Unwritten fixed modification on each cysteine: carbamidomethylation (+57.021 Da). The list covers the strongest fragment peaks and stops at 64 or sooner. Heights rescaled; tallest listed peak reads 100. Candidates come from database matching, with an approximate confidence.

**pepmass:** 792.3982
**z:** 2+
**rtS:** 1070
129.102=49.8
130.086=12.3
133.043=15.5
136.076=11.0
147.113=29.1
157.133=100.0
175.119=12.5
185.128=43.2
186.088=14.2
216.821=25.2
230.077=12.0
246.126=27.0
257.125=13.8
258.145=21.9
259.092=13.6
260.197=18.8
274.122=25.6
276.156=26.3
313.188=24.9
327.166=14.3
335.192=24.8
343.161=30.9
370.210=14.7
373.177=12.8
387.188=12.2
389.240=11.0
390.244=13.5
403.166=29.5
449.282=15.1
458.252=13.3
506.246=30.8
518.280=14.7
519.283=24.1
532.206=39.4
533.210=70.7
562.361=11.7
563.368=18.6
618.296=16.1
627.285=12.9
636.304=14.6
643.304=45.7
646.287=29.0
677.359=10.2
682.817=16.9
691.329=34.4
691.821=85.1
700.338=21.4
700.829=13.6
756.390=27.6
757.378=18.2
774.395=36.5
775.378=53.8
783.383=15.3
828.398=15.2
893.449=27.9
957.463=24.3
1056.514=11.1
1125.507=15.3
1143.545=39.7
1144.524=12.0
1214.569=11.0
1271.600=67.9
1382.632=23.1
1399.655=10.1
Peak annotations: 147.113 -> y1, 276.156 -> y2, 506.246 -> y4, 643.304 -> y5, 756.390 -> y6, 893.449 -> y7, 1056.514 -> y8, 1143.545 -> y9, 1214.569 -> y10, 1271.600 -> y11, 636.304 -> y11++, 1399.655 -> y12, 700.338 -> y12++, 185.128 -> b2, 313.188 -> b3, 370.210 -> b4, 828.398 -> b8, 129.102 -> y1-H2O, 130.086 -> y1-NH3, 258.145 -> y2-H2O, 387.188 -> y3-H2O, 1382.632 -> y12-NH3, 691.821 -> y12-NH3++, 157.133 -> a2, 783.383 -> precursor-H2O++, 186.088 -> int. QG, 257.125 -> int. QGA, 259.092 -> int. EE, 136.076 -> immonium Y
Matches:
#1 AIQGASYHLHTEEK: 0.99
Formula: C69H106N20O23 | Monoisotopic mass: 1582.7740 Da | Explained intensity: 52% | Order taken from the database: A1-I2, T11-E12

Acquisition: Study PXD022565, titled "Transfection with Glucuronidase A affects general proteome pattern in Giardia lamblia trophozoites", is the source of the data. Material from Giardia duodenalis assemblage B was analysed. Experimental condition: strain: WBC6; material: trophozoites; genotype: wild type (untransfected); medium: modified TYI-S-33. The protease here was trypsin. Mass spectrometer: Q Exactive HF. Fragmentation method: HCD.